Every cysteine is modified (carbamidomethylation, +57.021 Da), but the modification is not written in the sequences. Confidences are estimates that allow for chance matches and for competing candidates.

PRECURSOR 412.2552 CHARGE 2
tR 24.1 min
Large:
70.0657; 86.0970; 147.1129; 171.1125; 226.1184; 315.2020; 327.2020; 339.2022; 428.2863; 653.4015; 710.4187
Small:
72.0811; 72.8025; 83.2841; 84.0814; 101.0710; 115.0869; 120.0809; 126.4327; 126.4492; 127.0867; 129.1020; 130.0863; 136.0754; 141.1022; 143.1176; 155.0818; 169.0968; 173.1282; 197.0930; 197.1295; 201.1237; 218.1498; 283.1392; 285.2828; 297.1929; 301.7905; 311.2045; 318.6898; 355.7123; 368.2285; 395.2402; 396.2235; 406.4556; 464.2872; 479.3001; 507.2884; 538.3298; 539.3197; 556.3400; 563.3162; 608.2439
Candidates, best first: {"LGPQIPAK": "high, 99%"}
Matched intensity: 92% | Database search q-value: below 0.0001 | From protein: Altered inheritance of mitochondria protein 21 (SMACR_03393, A0A8S8ZTY2) | Protein's organism: Sordaria macrospora | Observed mass: 822.496 Da
Peak identities:
70.0657,imm(P)
84.0814,imm(K-NH3)
86.0970,imm(L/I)
101.0710,imm(Q)
127.0867,internal GP-CO
129.1020,y1-H2O
130.0863,y1-NH3
141.1022,internal PA-CO
143.1176,a2
147.1129,y1
155.0818,internal GP
169.0968,internal PA
171.1125,b2
201.1237,y2-NH3
218.1498,y2
226.1184,internal PQ
283.1392,internal GPQ
297.1929,y3-H2O
315.2020,y3
318.6898,y6-NH3^2+
327.2020,y6^2+
339.2022,internal PQI
355.7123,y7^2+
368.2285,a4
396.2235,b4
428.2863,y4
507.2884,internal PQIPA
539.3197,y5-NH3
556.3400,y5
653.4015,y6
710.4187,y7

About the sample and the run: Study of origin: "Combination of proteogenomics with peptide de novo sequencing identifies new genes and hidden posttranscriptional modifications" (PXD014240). Sample species: Sordaria macrospora. Experimental condition: strain: R19027 (wild type); genotype: wild type; genome: PRJNA391581; material: mycelium; time: 7 days; medium: BMM liquid medium; method: trypsin digestion, pH 8. The proteins had been digested by trypsin.